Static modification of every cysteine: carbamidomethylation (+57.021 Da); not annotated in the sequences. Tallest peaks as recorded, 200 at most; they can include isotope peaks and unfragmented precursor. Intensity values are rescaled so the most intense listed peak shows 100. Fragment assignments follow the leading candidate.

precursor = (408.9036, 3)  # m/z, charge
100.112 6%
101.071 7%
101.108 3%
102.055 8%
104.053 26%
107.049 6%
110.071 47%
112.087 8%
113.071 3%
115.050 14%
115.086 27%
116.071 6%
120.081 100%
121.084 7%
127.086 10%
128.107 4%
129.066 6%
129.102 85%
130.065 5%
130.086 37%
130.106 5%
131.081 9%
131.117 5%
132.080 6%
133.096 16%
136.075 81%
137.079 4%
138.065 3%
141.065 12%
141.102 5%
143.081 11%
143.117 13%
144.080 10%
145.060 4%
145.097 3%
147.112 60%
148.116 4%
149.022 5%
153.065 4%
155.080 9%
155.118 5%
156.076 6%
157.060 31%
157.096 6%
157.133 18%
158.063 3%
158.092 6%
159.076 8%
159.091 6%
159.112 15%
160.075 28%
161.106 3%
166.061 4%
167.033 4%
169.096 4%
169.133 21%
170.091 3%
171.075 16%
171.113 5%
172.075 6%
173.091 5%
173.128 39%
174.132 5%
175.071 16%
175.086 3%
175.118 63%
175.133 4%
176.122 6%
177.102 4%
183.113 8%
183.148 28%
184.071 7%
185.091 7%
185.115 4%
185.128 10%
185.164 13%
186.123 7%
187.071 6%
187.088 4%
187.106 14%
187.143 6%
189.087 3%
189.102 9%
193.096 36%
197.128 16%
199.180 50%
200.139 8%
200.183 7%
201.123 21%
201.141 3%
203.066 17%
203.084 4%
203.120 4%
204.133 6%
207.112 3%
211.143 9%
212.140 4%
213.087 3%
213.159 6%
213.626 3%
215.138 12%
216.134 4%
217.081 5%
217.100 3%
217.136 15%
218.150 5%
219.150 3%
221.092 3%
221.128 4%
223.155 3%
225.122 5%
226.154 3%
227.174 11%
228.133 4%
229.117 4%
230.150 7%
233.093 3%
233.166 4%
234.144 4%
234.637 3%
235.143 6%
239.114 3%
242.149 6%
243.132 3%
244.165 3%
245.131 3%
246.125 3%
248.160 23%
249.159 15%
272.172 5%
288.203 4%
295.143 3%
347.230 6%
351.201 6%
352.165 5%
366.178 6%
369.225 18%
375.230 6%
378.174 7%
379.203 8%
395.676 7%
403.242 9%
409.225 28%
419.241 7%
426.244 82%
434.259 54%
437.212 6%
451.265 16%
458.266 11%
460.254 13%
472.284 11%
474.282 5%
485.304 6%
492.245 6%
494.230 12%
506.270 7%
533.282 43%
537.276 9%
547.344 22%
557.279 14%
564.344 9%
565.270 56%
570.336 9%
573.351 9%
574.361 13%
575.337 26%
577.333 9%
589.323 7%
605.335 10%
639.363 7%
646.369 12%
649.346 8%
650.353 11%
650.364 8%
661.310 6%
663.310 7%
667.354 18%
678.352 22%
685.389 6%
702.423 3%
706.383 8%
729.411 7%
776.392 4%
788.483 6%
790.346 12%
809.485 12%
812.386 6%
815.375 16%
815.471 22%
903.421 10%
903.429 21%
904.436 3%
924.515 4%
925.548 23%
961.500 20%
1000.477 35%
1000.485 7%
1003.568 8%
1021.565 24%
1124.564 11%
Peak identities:
101.108	imm K
110.071	imm H
116.071	y2-NH3 2+
129.102	y1-H2O
130.086	y1-NH3
130.106	y1-H2O iso1
147.112	y1
148.116	y1 iso1
159.076	a2
187.071	b2
230.150	y2-H2O
248.160	y2
347.230	y3
434.259	y4
437.212	b4
494.230	b5
537.276	a6
547.344	y5
565.270	b6
577.333	y11 2+
650.364	a7
678.352	b7
788.483	y8
925.548	y9
Sequence: ADLHGAIISVTK [99%]
Modifications: none; Chemical formula: C54H93N15O17; Mass error: +1.3 ppm; Matched intensity: 21%; Protein match: Ribonuclease P protein subunit p29 (POP4, O95707); Residues: 133-144; Taxon: Homo sapiens

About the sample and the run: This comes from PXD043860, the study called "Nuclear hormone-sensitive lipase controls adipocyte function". Sample origin: Homo sapiens. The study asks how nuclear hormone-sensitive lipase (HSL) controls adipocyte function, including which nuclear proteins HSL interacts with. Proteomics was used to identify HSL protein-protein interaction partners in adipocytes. The digest was prepared with trypsin. Instrument = Q Exactive. Peaks come from MaxQuant's processed lists, in which most multiply charged fragments are given as 1+.